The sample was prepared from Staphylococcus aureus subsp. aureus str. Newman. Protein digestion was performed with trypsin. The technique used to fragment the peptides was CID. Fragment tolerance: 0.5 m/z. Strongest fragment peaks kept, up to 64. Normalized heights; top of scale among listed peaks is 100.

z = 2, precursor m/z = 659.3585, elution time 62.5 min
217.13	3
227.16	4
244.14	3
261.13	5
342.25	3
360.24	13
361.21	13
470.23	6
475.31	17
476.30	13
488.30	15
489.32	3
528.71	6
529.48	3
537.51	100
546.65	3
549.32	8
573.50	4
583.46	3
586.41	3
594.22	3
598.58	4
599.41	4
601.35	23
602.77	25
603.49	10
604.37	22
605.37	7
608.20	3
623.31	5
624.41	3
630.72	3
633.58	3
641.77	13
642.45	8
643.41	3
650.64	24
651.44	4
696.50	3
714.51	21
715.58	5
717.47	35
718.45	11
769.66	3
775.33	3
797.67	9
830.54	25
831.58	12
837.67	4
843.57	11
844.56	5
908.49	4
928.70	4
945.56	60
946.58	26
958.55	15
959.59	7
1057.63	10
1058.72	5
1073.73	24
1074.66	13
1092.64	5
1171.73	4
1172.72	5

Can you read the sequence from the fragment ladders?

The precursor, m/z 659.3585 with charge state 2+, has neutral mass 1316.702 Da.

With water plus a proton (19.018) as the starting point, the y ladder from the C-terminus reads:
y2 261.13: +242.11 = a gap (could be E + L/I, or K/Q + N, in either order)
y3 360.24: +99.11 = V
y4 475.31: +115.07 = D
y5 604.37: +129.06 = E
y6 717.47: +113.10 = L/I
y7 830.54: +113.07 = L/I
y8 945.56: +115.02 = D
y9 1073.73: +128.17 = K/Q
How far from the last y ion to MH+? 243.98 = a gap (could be D + E, or F + P, or L/I + M, or M(+15.99) + P, in either order)

b series, read from the N-terminus, starting from a proton (1.007):
b? 488.30: +487.29 = a gap of unknown composition
b? 601.35: +113.05 = L/I
b? 714.51: +113.16 = L/I
b? 843.57: +129.06 = E
b? 958.55: +114.98 = D
b? 1057.63: +99.08 = V
b? 1171.73: +114.10 = N
End of the b ladder to MH+ - H2O: 127.97 = K/Q

What the steps support is [243.98 Da](K/Q)DLLEDVN(K/Q); they leave the rest open. Mass does not tell L from I, so L stands for either.

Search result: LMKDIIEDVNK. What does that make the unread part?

LM weighs 244.125, for the gap of 243.98.
Calculated mass 1316.701 Da; observed 1316.702 Da.

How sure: 0.99
Ions assigned: 217.13 -> a2, 227.16 -> b2-H2O, 244.14 -> y2-NH3, 261.13 -> y2, 342.25 -> y3-H2O, 360.24 -> y3, 470.23 -> b4-H2O, 475.31 -> y4, 488.30 -> b4, 489.32 -> b4 M+1, 537.51 -> y9 2+, 573.50 -> a5, 583.46 -> b5-H2O, 601.35 -> b5, 602.77 -> y10 2+, 604.37 -> y5, 605.37 -> y5 M+1, 650.64 -> p-H2O 2+, 696.50 -> b6-H2O, 714.51 -> b6, 715.58 -> b6 M+1, 717.47 -> y6, 718.45 -> y6 M+1, 830.54 -> y7, 831.58 -> y7 M+1, 843.57 -> b7, 844.56 -> b7 M+1, 945.56 -> y8, 946.58 -> y8 M+1, 958.55 -> b8, 959.59 -> b8 M+1, 1057.63 -> b9, 1058.72 -> b9 M+1, 1073.73 -> y9, 1074.66 -> y9 M+1, 1171.73 -> b10